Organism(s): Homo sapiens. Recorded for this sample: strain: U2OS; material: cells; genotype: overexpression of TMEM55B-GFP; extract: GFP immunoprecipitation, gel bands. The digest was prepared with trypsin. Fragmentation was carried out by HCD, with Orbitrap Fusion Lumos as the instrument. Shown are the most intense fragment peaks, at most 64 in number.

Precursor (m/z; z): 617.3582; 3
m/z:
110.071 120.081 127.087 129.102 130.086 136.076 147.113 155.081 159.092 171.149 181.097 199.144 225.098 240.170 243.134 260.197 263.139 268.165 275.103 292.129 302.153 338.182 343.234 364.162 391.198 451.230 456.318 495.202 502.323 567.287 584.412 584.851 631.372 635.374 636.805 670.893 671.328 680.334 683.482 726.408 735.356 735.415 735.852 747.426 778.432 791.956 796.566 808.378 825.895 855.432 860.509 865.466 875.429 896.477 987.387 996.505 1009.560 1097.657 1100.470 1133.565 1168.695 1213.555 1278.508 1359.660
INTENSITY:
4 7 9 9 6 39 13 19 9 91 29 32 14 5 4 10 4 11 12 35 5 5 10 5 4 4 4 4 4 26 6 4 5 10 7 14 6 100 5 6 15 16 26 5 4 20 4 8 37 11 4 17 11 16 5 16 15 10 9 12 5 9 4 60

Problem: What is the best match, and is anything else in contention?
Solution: GPILEATAGDELVKLPVK
Estimated confidence: high, 99%

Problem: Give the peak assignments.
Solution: 791.956 y15++, 155.081 b2, 735.415 y14++, 670.893 y13++, 147.113 y1, 268.165 b3, 343.234 y3, 1097.657 y10, 635.374 y12++, 127.087 a2, 129.102 y1-H2O, 584.412 y5, 130.086 y1-NH3, 726.408 y14-H2O++, 1168.695 y11, 683.482 y6, 240.170 a3, 456.318 y4, 584.851 y11++, 796.566 y7

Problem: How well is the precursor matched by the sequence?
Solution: With a calculated m/z of 617.3593, the error comes to -1.8 ppm.

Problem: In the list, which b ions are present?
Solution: b2 and b3.